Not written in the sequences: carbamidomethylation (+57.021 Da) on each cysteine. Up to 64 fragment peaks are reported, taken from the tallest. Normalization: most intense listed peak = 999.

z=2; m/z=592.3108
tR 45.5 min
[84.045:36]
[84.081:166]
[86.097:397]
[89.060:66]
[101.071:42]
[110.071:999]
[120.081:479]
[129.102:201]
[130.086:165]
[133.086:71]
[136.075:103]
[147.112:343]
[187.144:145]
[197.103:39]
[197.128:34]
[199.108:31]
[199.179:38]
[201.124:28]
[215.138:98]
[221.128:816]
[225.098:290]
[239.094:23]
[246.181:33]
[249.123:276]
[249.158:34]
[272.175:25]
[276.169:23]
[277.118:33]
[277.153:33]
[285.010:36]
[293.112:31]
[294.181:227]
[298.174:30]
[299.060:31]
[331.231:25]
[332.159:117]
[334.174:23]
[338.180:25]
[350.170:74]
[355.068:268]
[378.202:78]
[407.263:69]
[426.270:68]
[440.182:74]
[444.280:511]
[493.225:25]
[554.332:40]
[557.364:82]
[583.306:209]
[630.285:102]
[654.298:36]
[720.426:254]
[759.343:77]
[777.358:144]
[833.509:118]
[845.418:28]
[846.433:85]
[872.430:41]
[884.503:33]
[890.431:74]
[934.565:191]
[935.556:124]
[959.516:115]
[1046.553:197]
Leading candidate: HSIYEFLFK (99%)
Share of listed intensity explained: 56%; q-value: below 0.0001; Protein: Plectin/eS10 N-terminal domain-containing protein (NEZAVI_LOCUS1222, A0A9P0H1N8); Taxon: Nezara viridula; Neutral mass: 1182.607 Da; Order taken from the database: Y4-E5
Ion assignments: 84.05 -> immonium E-18, 84.08 -> immonium K-17, 86.10 -> immonium L/I, 110.07 -> immonium H, 120.08 -> immonium F, 129.10 -> y1-18, 130.09 -> y1-17, 136.08 -> immonium Y, 147.11 -> y1, 197.10 -> a2, 201.12 -> int. SI, 225.10 -> b2, 276.17 -> y2-18, 277.12 -> int. EF, 277.15 -> y2-17, 293.11 -> int. YE, 294.18 -> y2, 338.18 -> b3, 407.26 -> y3, 440.18 -> int. YEF, 493.23 -> int. SIYE, 554.33 -> y4, 583.31 -> parent-18^2, 630.29 -> b5, 759.34 -> b6-18, 777.36 -> b6, 846.43 -> y6, 872.43 -> b7-18, 890.43 -> b7, 959.52 -> y7, 1046.55 -> y8
Further peaks fit a co-eluting peptide: TFTLYIPTVK (2+), giving 246.18 -> y2, 249.12 -> b2, 350.17 -> b3, 444.28 -> y4, 557.36 -> y5, 720.43 -> y6, 833.51 -> y7

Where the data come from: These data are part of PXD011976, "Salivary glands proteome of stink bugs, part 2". The specimen is from Nezara viridula. Experimental condition: material: salivary glands; sex and stage: mature female; extract: soluble protein extract, trypsin digest. The peptides result from digestion with trypsin. The data come from Q Exactive Plus.